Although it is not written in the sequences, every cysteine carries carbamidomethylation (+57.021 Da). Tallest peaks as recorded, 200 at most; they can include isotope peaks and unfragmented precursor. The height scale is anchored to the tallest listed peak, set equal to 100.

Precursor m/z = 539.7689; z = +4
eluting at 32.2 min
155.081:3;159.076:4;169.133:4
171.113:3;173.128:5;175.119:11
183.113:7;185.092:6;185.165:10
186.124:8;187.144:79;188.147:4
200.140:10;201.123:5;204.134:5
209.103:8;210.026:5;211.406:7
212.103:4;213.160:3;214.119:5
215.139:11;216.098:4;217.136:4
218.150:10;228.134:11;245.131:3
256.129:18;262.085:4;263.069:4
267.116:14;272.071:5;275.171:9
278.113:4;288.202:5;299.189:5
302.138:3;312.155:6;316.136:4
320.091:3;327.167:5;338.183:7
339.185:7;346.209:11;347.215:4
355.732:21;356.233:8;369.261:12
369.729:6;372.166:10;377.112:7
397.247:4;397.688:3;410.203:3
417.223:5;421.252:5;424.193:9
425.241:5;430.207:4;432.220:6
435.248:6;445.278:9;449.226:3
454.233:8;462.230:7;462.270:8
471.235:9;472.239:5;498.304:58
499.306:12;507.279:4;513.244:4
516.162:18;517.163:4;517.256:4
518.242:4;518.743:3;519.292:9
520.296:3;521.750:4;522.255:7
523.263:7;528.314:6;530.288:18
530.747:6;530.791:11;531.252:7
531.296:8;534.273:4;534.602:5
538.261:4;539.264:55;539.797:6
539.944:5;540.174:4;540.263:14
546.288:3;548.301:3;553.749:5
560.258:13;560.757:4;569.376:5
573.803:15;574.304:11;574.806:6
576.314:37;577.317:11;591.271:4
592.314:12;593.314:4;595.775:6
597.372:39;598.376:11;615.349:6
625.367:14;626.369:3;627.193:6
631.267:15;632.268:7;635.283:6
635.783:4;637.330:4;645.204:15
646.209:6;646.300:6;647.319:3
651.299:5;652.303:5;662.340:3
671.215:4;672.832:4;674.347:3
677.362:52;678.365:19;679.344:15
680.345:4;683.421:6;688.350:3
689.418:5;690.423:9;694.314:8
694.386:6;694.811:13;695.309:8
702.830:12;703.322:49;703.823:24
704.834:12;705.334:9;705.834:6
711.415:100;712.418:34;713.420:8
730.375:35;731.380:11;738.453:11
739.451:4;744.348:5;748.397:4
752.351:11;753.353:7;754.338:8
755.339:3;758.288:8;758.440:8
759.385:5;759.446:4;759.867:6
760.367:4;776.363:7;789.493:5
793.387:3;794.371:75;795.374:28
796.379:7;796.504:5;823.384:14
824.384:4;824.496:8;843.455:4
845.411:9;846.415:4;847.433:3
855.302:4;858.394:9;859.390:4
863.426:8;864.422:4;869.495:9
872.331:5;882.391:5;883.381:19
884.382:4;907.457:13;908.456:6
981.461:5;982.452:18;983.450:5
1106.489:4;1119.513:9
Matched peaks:
218.150 y2
183.113 y3++
462.270 y4
519.292 y5
576.314 y6
677.362 y7
339.185 y7++
748.397 y8
863.426 y9
432.220 y9++
186.124 b2
625.367 b6
738.453 b7
369.729 b7++
869.495 b8
435.248 b8++
573.803 b11++
647.319 b12++
200.140 y2-H2O
201.123 y2-NH3
845.411 y9-H2O
1106.489 y12-H2O
553.749 y12-H2O++
635.283 y13-H2O++
597.372 a6
212.103 GGP internal
216.098 TGG internal
262.085 GGM(ox) internal
278.113 YGG internal
312.155 PDV internal
320.091 GM(ox)D internal
377.112 GGM(ox)D internal
425.241 PDVI internal
520.296 y5 isotope
574.304 b11++ isotope
574.806 b11++ 2nd isotope
577.317 y6 isotope
598.376 a6 isotope
626.369 b6 isotope
635.783 y13-H2O++ isotope
678.365 y7 isotope
739.451 b7 isotope
846.415 y9-H2O isotope
864.422 y9 isotope
Peptide call: GKKPDVIMYGGM(ox)DATGGPFAK (0.98)
Modified residues: oxidation on M12
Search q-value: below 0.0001
Protein match: ABC-type transporter, periplasmic component: HAAT family (livK2, Q0K7B6)
Protein's organism: Cupriavidus necator
Order not shown by the fragments: G1-K2, K3-V6, Y9-G11, A20-K21

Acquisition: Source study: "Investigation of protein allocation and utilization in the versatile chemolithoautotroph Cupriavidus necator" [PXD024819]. Sample: Cupriavidus necator H16. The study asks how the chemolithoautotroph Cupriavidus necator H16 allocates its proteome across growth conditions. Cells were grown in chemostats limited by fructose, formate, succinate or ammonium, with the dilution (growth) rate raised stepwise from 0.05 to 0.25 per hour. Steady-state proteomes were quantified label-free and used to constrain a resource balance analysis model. The sample: strain: H16 (DSM 428); genome: GCA_000009285.2; material: whole cells; setting: chemostat steady state; medium: minimal medium, ammonium limitation (fructose carbon source); dilution rate: 0.20 per hour. The peptides result from digestion with trypsin. Acquisition details: instrument Q Exactive HF, fragmentation HCD.